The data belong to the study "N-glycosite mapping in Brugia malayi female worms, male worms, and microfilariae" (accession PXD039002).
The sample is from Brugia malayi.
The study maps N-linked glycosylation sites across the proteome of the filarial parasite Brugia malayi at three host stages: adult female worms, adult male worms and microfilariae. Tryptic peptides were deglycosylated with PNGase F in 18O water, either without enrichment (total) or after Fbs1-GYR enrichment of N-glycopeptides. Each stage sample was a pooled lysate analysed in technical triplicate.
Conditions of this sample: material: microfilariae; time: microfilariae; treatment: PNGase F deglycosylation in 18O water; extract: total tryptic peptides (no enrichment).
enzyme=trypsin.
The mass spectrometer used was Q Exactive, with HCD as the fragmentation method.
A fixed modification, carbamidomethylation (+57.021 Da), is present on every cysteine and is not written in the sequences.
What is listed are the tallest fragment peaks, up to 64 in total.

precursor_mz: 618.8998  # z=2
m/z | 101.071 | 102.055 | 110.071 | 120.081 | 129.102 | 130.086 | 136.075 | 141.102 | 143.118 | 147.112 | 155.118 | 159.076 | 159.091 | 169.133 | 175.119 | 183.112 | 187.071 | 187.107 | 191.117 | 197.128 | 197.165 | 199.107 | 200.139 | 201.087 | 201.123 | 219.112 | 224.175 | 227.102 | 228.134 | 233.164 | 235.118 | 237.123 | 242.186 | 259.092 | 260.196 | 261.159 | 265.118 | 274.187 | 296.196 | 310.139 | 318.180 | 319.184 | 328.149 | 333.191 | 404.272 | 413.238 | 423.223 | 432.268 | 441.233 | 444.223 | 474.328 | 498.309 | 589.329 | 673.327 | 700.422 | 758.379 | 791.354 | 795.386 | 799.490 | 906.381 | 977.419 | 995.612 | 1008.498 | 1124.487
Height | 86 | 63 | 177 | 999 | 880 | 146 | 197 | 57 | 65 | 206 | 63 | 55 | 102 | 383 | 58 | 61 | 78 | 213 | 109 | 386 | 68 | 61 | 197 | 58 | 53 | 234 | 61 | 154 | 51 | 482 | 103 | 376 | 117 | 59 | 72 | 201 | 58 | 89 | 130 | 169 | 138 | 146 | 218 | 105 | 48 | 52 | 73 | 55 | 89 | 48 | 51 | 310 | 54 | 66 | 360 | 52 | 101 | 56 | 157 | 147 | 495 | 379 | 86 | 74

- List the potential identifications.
  KLPVVPETILK, 0.99

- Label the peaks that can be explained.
  102.055: Imm-E; 129.102: y1-H2O; 130.086: y1-NH3; 147.112: y1; 224.175: b2-H2O; 242.186: b2; 260.196: y2; 474.328: y4; 498.309: y9 2+; 700.422: y6; 799.490: y7; 995.612: y9
Likely co-fragmented peptide: LFADAEEEWK (2+), giving 261.159: b2; 333.191: y2; 791.354: y6; 906.381: y7; 977.419: y8; 1124.487: y9